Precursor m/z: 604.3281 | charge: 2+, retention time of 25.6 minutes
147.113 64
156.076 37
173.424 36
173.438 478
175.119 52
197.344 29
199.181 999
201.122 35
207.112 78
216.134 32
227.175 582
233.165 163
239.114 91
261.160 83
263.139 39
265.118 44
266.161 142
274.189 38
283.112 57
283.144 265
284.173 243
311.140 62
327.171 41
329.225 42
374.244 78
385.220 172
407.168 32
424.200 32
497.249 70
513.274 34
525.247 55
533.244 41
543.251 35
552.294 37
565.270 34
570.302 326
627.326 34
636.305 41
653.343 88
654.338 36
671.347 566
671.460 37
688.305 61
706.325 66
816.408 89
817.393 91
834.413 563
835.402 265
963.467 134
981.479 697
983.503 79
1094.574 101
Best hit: ILFYTGQTHK 99%
Mods: none
Calculated monoisotopic mass: 1206.6397 Da
Precursor error: +1.6 ppm
Intensity explained: 75%
Taxon: Clostridioides difficile
Neutral mass: 1206.642 Da
Residues whose order the peaks leave open: none
Peak annotations: [(199.181, "a2"), (981.479, "y8"), (227.175, "b2"), (671.347, "y6"), (834.413, "y7"), (570.302, "y5"), (283.144, "internal FY-CO"), (284.173, "y2"), (385.220, "y3"), (233.165, "internal LF-CO"), (266.161, "y2-H2O"), (963.467, "y8-H2O"), (1094.574, "y9"), (817.393, "y7-NH3"), (239.114, "internal TH"), (816.408, "y7-H2O"), (653.343, "y6-H2O"), (261.160, "internal LF"), (374.244, "b3"), (147.113, "y1"), (311.140, "internal FY"), (265.118, "internal YT"), (327.171, "y6-H2O++"), (552.294, "y5-H2O"), (513.274, "y4")]

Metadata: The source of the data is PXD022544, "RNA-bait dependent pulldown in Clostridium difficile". The specimen is from Clostridioides difficile 630. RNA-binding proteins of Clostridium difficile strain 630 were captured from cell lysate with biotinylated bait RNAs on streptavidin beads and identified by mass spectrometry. Digest: trypsin. Run on Orbitrap Fusion, fragmented with HCD.